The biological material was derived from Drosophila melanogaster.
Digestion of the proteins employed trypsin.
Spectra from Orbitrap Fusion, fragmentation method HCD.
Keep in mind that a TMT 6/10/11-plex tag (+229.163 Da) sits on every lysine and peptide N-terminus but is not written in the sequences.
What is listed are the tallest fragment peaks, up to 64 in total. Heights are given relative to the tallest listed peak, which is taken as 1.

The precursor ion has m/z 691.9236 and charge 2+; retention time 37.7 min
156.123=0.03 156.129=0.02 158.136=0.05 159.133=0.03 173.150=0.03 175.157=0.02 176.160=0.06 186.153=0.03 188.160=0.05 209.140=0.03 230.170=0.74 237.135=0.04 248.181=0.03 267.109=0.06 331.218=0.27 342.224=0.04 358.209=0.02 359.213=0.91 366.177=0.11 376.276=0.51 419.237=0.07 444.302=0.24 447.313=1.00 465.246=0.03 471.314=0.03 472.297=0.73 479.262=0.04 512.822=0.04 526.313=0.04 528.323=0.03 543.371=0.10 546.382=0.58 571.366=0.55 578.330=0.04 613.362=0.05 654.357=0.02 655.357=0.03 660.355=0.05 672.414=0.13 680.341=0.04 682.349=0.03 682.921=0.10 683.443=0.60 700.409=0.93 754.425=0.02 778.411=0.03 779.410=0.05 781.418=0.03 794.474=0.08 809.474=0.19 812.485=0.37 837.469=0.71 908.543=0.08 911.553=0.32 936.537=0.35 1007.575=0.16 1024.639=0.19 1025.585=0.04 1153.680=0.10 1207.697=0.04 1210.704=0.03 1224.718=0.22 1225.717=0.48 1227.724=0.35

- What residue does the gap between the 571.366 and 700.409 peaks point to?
  The gap is 129.043, which matches glutamate (E), residue mass 129.043.

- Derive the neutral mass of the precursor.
  1381.833 Da, found by subtracting 1.00728 from the m/z and multiplying the difference by 2.

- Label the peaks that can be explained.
    376.276 y1 +K
  447.313 y2 +A
  546.382 y3 +V
  683.443 y4 +H
  342.224 y4 2+
  812.485 y5 +E
  911.553 y6 +V
  1024.639 y7 +I
  512.822 y7 2+
  359.213 b1 +E
  472.297 b2 +I
  571.366 b3 +V
  700.409 b4 +E
  837.469 b5 +H
  419.237 b5 2+
  936.537 b6 +V
  1007.575 b7 +A
  794.474 y5-H2O
  331.218 a1
  444.302 a2
  543.371 a3
  672.414 a4
  809.474 a5
  908.543 a6
  682.921 prec-H2O 2+
  209.140 internal HV-CO
  237.135 internal HV
  267.109 internal EH
  366.177 internal VEH
  465.246 internal VEHV
  479.262 internal IVEH
  230.170 cleaved tag

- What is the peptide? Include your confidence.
  EIVEHVAK [0.99]

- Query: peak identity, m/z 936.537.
  The ion b6 accounts for m/z 936.537: the first 6 residues (EIVEHV), charge 1+.